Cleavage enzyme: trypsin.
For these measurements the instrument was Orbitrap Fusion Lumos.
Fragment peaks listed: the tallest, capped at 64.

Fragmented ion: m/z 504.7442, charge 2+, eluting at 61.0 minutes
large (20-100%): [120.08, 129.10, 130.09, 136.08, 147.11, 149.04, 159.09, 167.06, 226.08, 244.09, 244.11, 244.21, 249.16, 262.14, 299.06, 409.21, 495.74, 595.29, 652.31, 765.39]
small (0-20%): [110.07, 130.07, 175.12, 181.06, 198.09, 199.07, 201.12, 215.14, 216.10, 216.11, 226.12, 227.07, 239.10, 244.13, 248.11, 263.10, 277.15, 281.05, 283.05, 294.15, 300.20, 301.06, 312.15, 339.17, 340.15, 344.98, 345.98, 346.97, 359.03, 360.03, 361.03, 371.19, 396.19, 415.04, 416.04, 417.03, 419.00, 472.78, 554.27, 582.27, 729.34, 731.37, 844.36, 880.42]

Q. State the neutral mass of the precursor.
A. 1007.474 Da. Working: subtract the proton mass 1.00728 from the m/z, then multiply by 2.

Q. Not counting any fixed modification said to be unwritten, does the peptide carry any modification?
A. No modifications to list.

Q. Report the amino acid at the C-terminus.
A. K (lysine).

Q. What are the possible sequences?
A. QDIGWFDK (confident)

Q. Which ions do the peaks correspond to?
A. y_1 = 147.11; y_2 = 262.14; y_3 = 409.21; y_4 = 595.29; y_5 = 652.31; y_6 = 765.39; y_7 = 880.42; b_2 = 244.09; y_1-H2O = 129.10; y_1-NH3 = 130.09; y_2-H2O = 244.13; b_2-H2O = 226.08; b_2-NH3 = 227.07; b_3-H2O = 339.17; b_3-NH3 = 340.15; b_4-H2O = 396.19; b_5-H2O = 582.27; b_6-H2O = 729.34; b_7-H2O = 844.36; a_2 = 216.10; precursor-H2O²⁺ = 495.74; internal GW-CO = 216.11; internal GW = 244.11; internal FD = 263.10; imm. F = 120.08; imm. W = 159.09

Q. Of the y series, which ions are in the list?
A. y1, y2, y3, y4, y5, y6 and y7.

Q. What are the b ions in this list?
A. b2.

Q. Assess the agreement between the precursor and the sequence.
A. The calculated value is m/z 504.7429, and the resulting error is +2.6 ppm.

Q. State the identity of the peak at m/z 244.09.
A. m/z 244.09 is b_2: the first 2 residues (QD), charge 1+.